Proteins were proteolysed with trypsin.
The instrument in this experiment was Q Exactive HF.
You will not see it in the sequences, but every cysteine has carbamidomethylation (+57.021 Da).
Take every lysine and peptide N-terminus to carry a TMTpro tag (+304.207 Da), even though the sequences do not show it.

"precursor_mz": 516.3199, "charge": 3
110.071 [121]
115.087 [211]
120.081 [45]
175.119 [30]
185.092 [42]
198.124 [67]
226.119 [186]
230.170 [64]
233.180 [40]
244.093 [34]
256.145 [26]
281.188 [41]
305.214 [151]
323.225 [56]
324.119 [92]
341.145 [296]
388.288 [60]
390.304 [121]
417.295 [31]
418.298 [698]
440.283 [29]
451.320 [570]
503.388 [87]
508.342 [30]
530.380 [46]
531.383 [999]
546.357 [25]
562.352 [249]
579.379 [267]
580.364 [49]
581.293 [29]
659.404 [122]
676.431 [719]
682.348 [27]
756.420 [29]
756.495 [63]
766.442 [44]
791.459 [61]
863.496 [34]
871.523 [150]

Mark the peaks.
* 451.320 = y1
* 579.379 = y2
* 676.431 = y3
* 791.459 = y4
* 418.298 = b1
* 531.383 = b2
* 756.495 = b4
* 871.523 = b5
* 562.352 = y2-NH3
* 659.404 = y3-NH3
* 390.304 = a1
* 503.388 = a2
* 198.124 = internal PQ-CO
* 226.119 = internal PQ
* 244.093 = internal QD
* 341.145 = internal PQD
* 305.214 = intact tag

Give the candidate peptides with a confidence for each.
- LLPQDPQK (firm, 99%)